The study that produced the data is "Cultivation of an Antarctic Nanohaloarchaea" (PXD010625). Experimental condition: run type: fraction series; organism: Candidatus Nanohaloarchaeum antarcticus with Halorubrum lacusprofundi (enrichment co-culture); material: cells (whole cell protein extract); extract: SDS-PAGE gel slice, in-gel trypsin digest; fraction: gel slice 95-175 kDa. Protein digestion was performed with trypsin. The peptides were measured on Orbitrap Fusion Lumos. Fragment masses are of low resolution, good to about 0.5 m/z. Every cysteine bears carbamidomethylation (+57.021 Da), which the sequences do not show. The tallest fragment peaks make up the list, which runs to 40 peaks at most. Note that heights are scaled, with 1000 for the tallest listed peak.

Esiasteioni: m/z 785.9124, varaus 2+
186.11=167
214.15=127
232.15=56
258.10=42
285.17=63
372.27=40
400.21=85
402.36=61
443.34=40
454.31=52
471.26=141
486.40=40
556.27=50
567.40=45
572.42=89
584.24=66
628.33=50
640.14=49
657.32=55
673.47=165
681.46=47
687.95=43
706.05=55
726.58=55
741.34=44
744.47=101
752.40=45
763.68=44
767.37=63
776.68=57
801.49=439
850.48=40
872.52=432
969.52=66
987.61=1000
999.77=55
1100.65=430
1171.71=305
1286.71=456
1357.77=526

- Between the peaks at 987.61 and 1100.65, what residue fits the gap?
  The match is leucine or isoleucine (L/I): gap 113.04, residue mass 113.08.

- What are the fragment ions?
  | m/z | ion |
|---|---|
| 232.15 | y2 |
| 402.36 | y4 |
| 572.42 | y6 |
| 673.47 | y7 |
| 744.47 | y8 |
| 801.49 | y9 |
| 872.52 | y10 |
| 987.61 | y11 |
| 1100.65 | y12 |
| 1171.71 | y13 |
| 1286.71 | y14 |
| 1357.77 | y15 |
| 214.15 | b2 |
| 285.17 | b3 |
| 400.21 | b4 |
| 471.26 | b5 |
| 584.24 | b6 |
| 726.58 | y8-H2O |
| 969.52 | y11-H2O |
| 454.31 | b5-NH3 |
| 567.40 | b6-NH3 |
| 681.46 | b7-H2O |
| 752.40 | b8-H2O |
| 186.11 | a2 |
| 372.27 | a4 |
| 443.34 | a5 |
| 556.27 | a6 |

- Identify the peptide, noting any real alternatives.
  NVADAIDAGATGLAVGR
ID confidence: confident
Also possible: none found

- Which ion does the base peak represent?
  The peak at m/z 987.61 comes from y11, that is, the last 11 residues (DAGATGLAVGR), charge 1+.

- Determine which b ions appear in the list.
  b2, b3, b4, b5 and b6.

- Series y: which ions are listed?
  y2, y4, y6, y7, y8, y9, y10, y11, y12, y13, y14 and y15.